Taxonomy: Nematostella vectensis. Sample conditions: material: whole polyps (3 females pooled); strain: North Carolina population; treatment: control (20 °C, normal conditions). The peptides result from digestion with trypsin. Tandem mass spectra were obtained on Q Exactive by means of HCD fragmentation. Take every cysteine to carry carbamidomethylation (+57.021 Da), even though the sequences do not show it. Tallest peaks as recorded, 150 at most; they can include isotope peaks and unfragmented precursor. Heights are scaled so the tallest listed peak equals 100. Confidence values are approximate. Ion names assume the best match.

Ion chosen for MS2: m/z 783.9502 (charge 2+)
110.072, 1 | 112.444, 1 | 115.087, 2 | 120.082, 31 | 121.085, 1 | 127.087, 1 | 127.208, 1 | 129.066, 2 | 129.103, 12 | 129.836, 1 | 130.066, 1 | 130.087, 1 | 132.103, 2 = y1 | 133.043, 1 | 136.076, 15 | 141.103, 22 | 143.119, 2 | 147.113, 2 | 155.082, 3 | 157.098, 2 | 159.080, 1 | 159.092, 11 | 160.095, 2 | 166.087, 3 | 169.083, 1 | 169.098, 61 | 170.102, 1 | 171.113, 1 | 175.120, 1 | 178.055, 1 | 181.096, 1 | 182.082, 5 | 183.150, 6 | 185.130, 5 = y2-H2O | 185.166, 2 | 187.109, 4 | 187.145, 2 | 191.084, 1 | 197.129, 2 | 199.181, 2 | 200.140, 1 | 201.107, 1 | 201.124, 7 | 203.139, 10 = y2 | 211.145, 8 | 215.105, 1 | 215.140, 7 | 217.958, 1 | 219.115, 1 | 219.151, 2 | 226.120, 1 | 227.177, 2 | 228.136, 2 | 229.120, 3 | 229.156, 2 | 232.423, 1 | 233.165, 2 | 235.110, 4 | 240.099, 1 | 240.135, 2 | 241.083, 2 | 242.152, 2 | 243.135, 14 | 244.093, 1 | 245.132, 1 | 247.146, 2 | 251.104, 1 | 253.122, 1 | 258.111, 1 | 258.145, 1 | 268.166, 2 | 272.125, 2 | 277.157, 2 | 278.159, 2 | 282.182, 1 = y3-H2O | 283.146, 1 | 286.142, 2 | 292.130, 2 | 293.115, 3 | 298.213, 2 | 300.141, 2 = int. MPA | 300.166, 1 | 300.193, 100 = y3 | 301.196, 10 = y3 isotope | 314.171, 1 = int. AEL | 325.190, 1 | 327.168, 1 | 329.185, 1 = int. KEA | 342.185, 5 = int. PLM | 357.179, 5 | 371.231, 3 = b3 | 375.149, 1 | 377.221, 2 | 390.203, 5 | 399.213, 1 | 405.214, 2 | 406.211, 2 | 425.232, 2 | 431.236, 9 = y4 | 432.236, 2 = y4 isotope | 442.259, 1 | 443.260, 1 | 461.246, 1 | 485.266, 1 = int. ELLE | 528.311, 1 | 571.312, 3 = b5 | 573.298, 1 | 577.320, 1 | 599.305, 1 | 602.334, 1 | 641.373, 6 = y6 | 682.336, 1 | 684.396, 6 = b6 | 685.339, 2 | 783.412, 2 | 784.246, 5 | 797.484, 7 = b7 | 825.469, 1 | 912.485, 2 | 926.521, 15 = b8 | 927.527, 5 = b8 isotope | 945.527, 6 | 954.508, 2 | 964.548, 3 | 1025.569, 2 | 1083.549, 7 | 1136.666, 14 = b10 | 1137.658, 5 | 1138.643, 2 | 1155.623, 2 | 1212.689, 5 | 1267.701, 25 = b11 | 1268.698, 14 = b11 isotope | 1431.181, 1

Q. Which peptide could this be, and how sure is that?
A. LKEAELLEPLMPAI
Certainty: confident, 98%